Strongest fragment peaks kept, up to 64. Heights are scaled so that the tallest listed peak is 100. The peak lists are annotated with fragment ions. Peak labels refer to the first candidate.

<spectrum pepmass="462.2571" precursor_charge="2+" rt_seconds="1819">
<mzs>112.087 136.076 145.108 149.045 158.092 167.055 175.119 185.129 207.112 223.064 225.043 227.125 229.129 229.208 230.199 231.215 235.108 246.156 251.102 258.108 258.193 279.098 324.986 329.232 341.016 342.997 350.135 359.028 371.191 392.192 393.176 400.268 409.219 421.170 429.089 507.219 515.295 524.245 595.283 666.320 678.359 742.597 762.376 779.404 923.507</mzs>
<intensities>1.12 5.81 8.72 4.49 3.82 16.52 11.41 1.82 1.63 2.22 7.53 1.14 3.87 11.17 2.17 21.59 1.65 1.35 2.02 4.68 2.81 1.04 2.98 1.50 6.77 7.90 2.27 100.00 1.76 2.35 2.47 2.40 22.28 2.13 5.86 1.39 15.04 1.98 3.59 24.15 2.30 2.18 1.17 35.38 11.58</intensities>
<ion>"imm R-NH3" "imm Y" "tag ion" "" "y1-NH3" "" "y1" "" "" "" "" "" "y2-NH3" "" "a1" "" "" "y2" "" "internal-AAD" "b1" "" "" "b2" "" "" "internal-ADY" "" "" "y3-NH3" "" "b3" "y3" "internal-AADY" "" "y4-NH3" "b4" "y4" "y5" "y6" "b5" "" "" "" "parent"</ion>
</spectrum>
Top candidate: [iTRAQ4plex]-IAADYAR
P(correct): 99%
Next best: none in contention
Modifications: an iTRAQ 4-plex tag on the N-terminus
Molecular formula: C38[13C]3H66N11[15N]O12
Calculated mass: 922.4994 Da
Precursor mass error: +0.3 ppm
Bond coverage: 6 of 6
Precursor neutral mass: 922.500 Da
Order not fixed by the main ion series: none

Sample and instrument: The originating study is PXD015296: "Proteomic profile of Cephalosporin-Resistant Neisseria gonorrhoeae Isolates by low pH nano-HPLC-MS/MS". Species: Neisseria gonorrhoeae. Experimental condition: material: cells; medium: GC agar; time: 20 h growth; extract: whole-cell lysate, tryptic peptides; itraq channels: reference strain ATCC 49226 (114) and three cephalosporin-resistant clinical isolates (115, 116, 117). Protease used: trypsin. Measured on Q Exactive.